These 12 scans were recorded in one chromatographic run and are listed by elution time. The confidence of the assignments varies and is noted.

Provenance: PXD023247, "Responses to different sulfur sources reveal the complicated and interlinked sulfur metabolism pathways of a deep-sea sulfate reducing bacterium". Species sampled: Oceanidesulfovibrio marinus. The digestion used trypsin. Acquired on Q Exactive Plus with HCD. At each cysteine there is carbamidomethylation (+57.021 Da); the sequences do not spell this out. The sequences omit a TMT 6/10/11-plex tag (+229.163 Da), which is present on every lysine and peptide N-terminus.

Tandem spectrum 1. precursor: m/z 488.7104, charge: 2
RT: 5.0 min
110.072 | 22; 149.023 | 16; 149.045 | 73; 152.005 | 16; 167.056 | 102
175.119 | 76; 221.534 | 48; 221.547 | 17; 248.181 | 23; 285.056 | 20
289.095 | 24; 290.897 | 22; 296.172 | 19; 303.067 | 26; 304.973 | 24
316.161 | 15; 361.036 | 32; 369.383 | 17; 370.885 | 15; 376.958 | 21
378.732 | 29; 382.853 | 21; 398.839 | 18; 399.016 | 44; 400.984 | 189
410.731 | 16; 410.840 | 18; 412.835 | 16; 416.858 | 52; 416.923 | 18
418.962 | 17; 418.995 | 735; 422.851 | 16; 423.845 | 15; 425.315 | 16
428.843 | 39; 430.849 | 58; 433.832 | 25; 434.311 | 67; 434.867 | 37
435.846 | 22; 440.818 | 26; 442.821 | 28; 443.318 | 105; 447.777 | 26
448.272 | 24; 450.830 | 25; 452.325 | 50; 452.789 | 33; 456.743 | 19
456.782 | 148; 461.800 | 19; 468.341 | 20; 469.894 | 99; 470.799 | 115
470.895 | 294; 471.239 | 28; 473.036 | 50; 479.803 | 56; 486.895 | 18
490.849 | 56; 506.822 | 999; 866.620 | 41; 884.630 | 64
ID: none found
Measured neutral mass: 975.406 Da

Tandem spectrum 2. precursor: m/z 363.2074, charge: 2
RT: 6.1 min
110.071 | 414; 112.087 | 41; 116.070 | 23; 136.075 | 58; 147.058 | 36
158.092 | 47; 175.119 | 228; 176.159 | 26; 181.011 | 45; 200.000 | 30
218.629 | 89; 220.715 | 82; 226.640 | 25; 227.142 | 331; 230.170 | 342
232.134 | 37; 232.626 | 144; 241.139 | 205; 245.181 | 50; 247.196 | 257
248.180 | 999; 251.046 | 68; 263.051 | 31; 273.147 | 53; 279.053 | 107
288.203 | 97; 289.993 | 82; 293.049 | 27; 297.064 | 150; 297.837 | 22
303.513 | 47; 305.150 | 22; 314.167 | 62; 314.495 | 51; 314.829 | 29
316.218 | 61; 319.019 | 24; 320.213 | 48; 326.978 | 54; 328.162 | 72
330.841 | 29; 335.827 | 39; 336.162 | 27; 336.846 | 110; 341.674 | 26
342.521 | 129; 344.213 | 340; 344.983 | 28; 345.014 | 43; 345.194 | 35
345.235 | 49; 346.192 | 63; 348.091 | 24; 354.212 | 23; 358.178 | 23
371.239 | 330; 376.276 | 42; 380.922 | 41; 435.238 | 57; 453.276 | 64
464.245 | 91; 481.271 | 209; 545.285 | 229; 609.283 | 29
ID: unknown
Measured neutral mass: 724.400 Da

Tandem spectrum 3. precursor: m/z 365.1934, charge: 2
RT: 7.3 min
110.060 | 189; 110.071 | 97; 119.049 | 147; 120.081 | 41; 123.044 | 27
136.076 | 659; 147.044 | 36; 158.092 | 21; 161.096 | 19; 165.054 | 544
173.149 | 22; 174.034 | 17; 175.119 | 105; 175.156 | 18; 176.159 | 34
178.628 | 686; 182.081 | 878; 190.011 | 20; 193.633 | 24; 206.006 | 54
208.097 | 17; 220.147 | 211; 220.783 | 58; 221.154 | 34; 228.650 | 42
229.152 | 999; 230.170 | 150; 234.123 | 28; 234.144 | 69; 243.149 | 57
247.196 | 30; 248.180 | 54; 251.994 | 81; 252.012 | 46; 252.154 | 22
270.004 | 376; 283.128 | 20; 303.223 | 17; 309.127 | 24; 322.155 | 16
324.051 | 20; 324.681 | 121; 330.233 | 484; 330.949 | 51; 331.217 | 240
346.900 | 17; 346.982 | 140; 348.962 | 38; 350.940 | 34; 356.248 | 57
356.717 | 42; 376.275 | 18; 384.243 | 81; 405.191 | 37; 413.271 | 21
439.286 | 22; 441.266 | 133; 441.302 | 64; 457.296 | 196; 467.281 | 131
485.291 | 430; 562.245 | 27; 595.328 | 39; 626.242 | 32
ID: not identified
Measured neutral mass: 728.372 Da

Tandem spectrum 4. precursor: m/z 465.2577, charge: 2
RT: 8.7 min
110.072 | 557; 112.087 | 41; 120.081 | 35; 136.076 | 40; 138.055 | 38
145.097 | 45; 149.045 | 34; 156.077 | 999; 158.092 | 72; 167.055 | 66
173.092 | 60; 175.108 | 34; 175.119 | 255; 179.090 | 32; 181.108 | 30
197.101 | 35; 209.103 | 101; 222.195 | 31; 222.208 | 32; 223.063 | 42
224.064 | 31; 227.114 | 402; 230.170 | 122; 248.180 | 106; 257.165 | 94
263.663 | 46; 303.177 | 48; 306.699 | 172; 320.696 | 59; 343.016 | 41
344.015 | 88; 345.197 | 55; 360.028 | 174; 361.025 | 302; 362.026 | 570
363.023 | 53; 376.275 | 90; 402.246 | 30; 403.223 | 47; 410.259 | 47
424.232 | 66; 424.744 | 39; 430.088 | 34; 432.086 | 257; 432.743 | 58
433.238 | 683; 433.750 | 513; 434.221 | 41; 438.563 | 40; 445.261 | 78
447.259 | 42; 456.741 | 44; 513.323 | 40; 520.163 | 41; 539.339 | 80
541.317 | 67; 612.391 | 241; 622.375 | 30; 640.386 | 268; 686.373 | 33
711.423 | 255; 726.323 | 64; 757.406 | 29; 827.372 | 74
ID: unknown
Measured neutral mass: 928.501 Da

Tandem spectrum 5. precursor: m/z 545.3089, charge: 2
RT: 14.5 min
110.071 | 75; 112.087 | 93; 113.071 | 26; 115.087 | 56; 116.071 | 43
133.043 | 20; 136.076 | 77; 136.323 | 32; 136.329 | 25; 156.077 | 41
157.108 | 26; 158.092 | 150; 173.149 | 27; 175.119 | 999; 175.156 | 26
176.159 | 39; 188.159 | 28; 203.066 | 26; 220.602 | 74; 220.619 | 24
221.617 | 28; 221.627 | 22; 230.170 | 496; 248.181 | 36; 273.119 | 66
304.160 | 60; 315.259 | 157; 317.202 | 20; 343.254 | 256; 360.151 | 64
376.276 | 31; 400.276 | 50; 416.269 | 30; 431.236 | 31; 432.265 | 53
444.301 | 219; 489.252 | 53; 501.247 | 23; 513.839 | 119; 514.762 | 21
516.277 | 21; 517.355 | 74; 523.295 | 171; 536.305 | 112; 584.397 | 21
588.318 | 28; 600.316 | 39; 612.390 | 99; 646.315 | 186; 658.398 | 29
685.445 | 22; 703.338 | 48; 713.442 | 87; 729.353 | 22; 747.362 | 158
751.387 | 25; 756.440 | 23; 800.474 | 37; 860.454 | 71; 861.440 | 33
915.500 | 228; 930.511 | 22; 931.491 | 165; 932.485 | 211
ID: ITPATSDR
Certainty: highly likely, 90%
Close rivals: none
PTMs: only the fixed ones
Calculated mass: 1088.6029 Da
Measured neutral mass: 1088.603 Da
Annotated peaks:
110.071 | 75 [?]; 112.087 | 93 [imm(R-NH3)]; 113.071 | 26 [?]; 115.087 | 56 [?]; 116.071 | 43 [?]
133.043 | 20 [?]; 136.076 | 77 [?]; 136.323 | 32 [?]; 136.329 | 25 [?]; 156.077 | 41 [?]
157.108 | 26 [y1-H2O]; 158.092 | 150 [y1-NH3]; 173.149 | 27 [?]; 175.119 | 999 [y1]; 175.156 | 26 [?]
176.159 | 39 [?]; 188.159 | 28 [?]; 203.066 | 26 [int. SD]; 220.602 | 74 [?]; 220.619 | 24 [?]
221.617 | 28 [?]; 221.627 | 22 [?]; 230.170 | 496 [intact tag]; 248.181 | 36 [?]; 273.119 | 66 [y2-NH3]
304.160 | 60 [?]; 315.259 | 157 [a1]; 317.202 | 20 [?]; 343.254 | 256 [b1]; 360.151 | 64 [y3-NH3]
376.276 | 31 [?]; 400.276 | 50 [?]; 416.269 | 30 [?]; 431.236 | 31 [?]; 432.265 | 53 [?]
444.301 | 219 [b2]; 489.252 | 53 [?]; 501.247 | 23 [?]; 513.839 | 119 [?]; 514.762 | 21 [?]
516.277 | 21 [?]; 517.355 | 74 [?]; 523.295 | 171 [?]; 536.305 | 112 [prec-H2O(2+)]; 584.397 | 21 [a4]
588.318 | 28 [?]; 600.316 | 39 [?]; 612.390 | 99 [b4]; 646.315 | 186 [y6]; 658.398 | 29 [?]
685.445 | 22 [a5]; 703.338 | 48 [?]; 713.442 | 87 [b5]; 729.353 | 22 [y7-H2O]; 747.362 | 158 [y7]
751.387 | 25 [?]; 756.440 | 23 [?]; 800.474 | 37 [b6]; 860.454 | 71 [?]; 861.440 | 33 [?]
915.500 | 228 [b7]; 930.511 | 22 [?]; 931.491 | 165 [?]; 932.485 | 211 [?]

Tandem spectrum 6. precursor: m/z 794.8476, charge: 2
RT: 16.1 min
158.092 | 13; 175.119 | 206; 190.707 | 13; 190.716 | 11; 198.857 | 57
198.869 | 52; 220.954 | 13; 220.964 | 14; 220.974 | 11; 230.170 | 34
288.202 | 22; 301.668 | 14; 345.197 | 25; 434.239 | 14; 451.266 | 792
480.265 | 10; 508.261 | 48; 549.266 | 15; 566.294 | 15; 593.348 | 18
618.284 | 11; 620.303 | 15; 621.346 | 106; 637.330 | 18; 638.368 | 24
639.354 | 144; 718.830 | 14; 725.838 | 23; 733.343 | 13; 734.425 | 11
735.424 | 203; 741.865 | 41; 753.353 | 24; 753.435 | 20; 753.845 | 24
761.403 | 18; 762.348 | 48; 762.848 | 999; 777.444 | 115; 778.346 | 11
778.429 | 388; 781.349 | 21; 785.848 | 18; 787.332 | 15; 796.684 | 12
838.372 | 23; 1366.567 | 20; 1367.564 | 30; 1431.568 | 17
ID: GGCGGYGPGMM[Oxidation]GSR
Certainty: about even, 45%
Close rivals: GGCGGYGPGM[Oxidation]MGSR (about even, 45%)
Measured neutral mass: 1587.681 Da
Annotated peaks under the best match:
158.092 | 13 [y1-NH3]; 175.119 | 206 [y1]; 190.707 | 13 [?]; 190.716 | 11 [?]; 198.857 | 57 [?]
198.869 | 52 [?]; 220.954 | 13 [?]; 220.964 | 14 [?]; 220.974 | 11 [?]; 230.170 | 34 [intact tag]
288.202 | 22 [?]; 301.668 | 14 [?]; 345.197 | 25 [?]; 434.239 | 14 [?]; 451.266 | 792 [?]
480.265 | 10 [?]; 508.261 | 48 [?]; 549.266 | 15 [?]; 566.294 | 15 [?]; 593.348 | 18 [?]
618.284 | 11 [b5]; 620.303 | 15 [?]; 621.346 | 106 [?]; 637.330 | 18 [?]; 638.368 | 24 [?]
639.354 | 144 [?]; 718.830 | 14 [?]; 725.838 | 23 [?]; 733.343 | 13 [?]; 734.425 | 11 [?]
735.424 | 203 [?]; 741.865 | 41 [?]; 753.353 | 24 [a6]; 753.435 | 20 [?]; 753.845 | 24 [?]
761.403 | 18 [?]; 762.348 | 48 [?]; 762.848 | 999 [prec-CH4SO(2+)]; 777.444 | 115 [?]; 778.346 | 11 [?]
778.429 | 388 [?]; 781.349 | 21 [b6]; 785.848 | 18 [prec-H2O(2+)]; 787.332 | 15 [?]; 796.684 | 12 [?]
838.372 | 23 [b7]; 1366.567 | 20 [?]; 1367.564 | 30 [?]; 1431.568 | 17 [?]

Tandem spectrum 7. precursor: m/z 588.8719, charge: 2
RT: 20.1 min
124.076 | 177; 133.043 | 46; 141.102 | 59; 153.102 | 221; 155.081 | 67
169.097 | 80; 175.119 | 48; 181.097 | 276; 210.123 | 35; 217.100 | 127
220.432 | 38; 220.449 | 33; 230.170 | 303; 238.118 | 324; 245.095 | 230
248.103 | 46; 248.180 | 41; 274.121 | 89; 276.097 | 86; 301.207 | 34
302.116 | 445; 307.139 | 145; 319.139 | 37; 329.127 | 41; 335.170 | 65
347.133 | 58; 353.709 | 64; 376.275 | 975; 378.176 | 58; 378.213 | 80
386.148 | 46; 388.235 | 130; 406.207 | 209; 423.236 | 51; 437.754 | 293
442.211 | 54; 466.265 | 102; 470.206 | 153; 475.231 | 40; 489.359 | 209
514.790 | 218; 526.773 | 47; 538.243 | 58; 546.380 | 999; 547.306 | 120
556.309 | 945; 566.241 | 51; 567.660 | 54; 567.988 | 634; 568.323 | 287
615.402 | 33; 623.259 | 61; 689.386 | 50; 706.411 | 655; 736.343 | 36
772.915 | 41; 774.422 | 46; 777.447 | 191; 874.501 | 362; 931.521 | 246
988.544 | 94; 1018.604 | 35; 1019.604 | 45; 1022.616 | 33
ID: unknown
Measured neutral mass: 1175.729 Da

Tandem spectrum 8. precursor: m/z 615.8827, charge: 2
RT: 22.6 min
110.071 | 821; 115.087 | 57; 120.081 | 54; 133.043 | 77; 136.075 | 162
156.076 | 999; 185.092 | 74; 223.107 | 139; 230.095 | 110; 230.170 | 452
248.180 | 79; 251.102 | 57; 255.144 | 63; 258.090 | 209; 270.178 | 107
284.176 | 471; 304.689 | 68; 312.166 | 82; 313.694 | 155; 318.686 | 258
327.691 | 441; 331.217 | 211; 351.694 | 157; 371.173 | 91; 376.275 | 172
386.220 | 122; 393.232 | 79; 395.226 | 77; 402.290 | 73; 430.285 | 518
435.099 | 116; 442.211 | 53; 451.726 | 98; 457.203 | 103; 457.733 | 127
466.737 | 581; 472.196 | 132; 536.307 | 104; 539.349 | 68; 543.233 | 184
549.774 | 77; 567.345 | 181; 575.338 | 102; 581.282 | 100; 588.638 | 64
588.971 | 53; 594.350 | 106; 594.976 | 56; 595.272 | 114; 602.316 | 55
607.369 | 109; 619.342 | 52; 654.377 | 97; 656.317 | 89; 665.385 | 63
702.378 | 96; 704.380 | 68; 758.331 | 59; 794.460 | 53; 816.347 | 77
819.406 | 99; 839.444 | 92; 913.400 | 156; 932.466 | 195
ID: no confident match
Measured neutral mass: 1229.751 Da

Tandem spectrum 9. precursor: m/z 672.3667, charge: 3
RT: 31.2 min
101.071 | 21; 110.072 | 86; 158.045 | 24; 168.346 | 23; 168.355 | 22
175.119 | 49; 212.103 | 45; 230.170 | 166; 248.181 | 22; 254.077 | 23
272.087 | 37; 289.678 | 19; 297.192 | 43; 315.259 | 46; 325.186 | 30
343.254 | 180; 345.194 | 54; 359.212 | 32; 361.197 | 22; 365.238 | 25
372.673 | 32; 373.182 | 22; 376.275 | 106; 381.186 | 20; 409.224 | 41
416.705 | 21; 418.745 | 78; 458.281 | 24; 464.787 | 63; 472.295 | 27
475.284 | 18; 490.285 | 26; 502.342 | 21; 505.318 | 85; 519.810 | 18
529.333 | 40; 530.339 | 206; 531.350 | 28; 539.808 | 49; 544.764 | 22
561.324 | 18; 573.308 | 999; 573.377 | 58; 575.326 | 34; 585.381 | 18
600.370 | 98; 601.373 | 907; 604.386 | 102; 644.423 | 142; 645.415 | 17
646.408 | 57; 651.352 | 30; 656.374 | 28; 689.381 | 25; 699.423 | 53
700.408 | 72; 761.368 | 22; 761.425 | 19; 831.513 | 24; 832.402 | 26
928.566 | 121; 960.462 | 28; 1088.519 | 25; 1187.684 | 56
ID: unidentified
Measured neutral mass: 2014.078 Da

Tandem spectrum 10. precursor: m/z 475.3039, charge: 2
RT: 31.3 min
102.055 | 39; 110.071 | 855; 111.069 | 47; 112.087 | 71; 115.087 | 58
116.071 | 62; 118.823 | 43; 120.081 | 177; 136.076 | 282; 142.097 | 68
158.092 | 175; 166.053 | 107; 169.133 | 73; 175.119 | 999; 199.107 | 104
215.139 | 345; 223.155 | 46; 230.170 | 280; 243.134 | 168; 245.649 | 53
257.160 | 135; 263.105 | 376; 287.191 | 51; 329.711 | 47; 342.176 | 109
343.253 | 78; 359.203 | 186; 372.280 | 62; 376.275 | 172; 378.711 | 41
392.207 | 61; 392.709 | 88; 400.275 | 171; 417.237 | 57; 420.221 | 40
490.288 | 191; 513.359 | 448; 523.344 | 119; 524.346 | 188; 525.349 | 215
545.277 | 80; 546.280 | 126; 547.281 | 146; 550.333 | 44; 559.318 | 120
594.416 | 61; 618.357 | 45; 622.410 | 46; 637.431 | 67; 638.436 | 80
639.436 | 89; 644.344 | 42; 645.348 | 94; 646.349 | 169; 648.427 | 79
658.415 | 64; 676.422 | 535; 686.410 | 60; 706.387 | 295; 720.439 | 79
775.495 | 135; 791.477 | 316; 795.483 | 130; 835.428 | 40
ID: no reliable match
Measured neutral mass: 948.593 Da

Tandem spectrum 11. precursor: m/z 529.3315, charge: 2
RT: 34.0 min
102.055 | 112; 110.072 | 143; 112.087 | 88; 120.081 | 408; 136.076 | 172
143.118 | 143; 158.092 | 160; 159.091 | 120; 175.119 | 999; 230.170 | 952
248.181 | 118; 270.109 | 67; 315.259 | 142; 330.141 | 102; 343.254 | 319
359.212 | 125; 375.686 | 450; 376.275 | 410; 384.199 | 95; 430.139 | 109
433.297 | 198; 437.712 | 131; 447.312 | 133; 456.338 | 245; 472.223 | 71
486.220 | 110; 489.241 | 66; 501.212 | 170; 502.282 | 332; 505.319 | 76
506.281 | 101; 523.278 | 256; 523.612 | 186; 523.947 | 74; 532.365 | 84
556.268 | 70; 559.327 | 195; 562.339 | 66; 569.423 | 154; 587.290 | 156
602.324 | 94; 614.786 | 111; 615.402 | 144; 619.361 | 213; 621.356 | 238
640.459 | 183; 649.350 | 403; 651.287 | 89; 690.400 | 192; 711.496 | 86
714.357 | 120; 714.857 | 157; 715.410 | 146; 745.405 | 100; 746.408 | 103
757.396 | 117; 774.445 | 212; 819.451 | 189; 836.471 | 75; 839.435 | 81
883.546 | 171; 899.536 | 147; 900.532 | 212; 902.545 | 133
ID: LLIAAGDR
Certainty: highly likely, 90%
Close rivals: none
PTMs: only the fixed ones
Calculated mass: 1056.6494 Da
Measured neutral mass: 1056.648 Da
Annotated peaks:
102.055 | 112 [?]; 110.072 | 143 [?]; 112.087 | 88 [imm(R-NH3)]; 120.081 | 408 [?]; 136.076 | 172 [?]
143.118 | 143 [?]; 158.092 | 160 [y1-NH3]; 159.091 | 120 [?]; 175.119 | 999 [y1]; 230.170 | 952 [intact tag]
248.181 | 118 [?]; 270.109 | 67 [?]; 315.259 | 142 [a1]; 330.141 | 102 [y3-NH3]; 343.254 | 319 [b1]
359.212 | 125 [?]; 375.686 | 450 [?]; 376.275 | 410 [?]; 384.199 | 95 [?]; 430.139 | 109 [?]
433.297 | 198 [?]; 437.712 | 131 [?]; 447.312 | 133 [?]; 456.338 | 245 [b2]; 472.223 | 71 [?]
486.220 | 110 [?]; 489.241 | 66 [y5]; 501.212 | 170 [?]; 502.282 | 332 [?]; 505.319 | 76 [?]
506.281 | 101 [?]; 523.278 | 256 [?]; 523.612 | 186 [?]; 523.947 | 74 [?]; 532.365 | 84 [?]
556.268 | 70 [?]; 559.327 | 195 [?]; 562.339 | 66 [?]; 569.423 | 154 [b3]; 587.290 | 156 [?]
602.324 | 94 [y6]; 614.786 | 111 [?]; 615.402 | 144 [?]; 619.361 | 213 [?]; 621.356 | 238 [?]
640.459 | 183 [b4]; 649.350 | 403 [?]; 651.287 | 89 [?]; 690.400 | 192 [?]; 711.496 | 86 [b5]
714.357 | 120 [?]; 714.857 | 157 [?]; 715.410 | 146 [y7]; 745.405 | 100 [?]; 746.408 | 103 [?]
757.396 | 117 [?]; 774.445 | 212 [?]; 819.451 | 189 [?]; 836.471 | 75 [?]; 839.435 | 81 [?]
883.546 | 171 [b7]; 899.536 | 147 [?]; 900.532 | 212 [?]; 902.545 | 133 [?]

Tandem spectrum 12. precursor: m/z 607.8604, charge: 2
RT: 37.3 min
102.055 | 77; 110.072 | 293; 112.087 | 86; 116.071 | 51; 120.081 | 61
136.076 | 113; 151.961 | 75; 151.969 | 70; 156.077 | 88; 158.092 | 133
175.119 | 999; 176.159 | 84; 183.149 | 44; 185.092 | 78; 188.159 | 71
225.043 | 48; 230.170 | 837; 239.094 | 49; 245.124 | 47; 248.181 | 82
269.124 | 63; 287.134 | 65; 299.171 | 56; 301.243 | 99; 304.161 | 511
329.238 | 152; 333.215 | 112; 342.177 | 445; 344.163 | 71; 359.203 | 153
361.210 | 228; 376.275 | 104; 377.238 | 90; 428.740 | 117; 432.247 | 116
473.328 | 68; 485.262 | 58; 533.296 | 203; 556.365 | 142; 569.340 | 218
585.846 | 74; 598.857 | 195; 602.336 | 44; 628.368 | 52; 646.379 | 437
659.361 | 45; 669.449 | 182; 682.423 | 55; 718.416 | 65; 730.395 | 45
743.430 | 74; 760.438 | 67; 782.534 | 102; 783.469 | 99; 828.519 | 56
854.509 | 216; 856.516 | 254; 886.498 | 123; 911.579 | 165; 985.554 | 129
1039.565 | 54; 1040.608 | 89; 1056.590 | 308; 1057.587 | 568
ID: no confident match
Measured neutral mass: 1213.706 Da